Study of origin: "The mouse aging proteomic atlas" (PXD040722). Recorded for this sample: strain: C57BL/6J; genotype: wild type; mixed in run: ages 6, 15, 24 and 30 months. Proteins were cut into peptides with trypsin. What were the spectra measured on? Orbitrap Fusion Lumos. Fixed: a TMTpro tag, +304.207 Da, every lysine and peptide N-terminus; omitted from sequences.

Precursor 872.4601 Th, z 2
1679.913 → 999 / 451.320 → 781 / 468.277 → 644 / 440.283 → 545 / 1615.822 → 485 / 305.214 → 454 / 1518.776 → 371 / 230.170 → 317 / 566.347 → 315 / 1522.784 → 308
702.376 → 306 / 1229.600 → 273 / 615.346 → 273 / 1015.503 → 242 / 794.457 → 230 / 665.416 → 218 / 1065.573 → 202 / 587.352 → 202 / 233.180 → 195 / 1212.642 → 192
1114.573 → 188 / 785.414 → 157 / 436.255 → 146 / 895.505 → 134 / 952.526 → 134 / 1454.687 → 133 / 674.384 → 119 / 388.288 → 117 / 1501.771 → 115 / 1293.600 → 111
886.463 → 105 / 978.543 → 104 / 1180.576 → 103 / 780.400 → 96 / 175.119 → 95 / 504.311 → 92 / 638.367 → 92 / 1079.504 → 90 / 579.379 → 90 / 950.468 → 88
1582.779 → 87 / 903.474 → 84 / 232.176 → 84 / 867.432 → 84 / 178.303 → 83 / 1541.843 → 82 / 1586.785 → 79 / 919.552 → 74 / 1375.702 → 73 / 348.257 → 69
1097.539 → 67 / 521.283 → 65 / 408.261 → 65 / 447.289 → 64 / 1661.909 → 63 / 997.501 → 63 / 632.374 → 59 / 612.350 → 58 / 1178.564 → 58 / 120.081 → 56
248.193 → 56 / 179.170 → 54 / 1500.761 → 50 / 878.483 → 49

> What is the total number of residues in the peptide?
Length: 9 residues.

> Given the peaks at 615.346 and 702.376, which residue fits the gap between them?
The match is serine (S): gap 87.030, residue mass 87.032.

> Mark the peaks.
y1 at 451.320, y2 at 566.347, y3 at 665.416, y4 at 794.457, y5 at 895.505, b1 at 468.277, b2 at 615.346, b3 at 702.376, b5 at 950.468, b6 at 1079.504, b7 at 1178.564, b8 at 1293.600, y5-NH3 at 878.483, y6-CH4SO at 978.543, y7-CH4SO at 1065.573, y8-CH4SO at 1212.642, b4-CH4SO at 785.414, b5-CH4SO at 886.463, b6-CH4SO at 1015.503, b7-CH4SO at 1114.573, b8-CH4SO at 1229.600, a1 at 440.283, a2 at 587.352, a3 at 674.384, immonium F at 120.081, intact tag at 305.214

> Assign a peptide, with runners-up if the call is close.
YFSM(ox)TEVDK
Posterior probability: 99%
Lower-ranked matches: none close